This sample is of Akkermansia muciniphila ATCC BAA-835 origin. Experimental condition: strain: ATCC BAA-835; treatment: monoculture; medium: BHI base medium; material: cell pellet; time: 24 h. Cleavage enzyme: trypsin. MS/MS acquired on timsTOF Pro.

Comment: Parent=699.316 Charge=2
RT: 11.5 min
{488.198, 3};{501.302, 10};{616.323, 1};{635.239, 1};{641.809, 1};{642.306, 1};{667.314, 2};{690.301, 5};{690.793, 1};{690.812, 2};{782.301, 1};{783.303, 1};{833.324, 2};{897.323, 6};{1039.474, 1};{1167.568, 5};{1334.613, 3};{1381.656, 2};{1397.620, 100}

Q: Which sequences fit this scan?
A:
1. DDKEM(+15.99)FDPASVK [99%]

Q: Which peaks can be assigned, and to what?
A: 488.198 = b4; 501.302 = y5; 616.323 = y6; 635.239 = b5; 667.314 = parent-CH4SO++; 782.301 = b6; 833.324 = b7-CH4SO; 897.323 = b7; 1039.474 = y9; 1167.568 = y10; 1397.620 = parent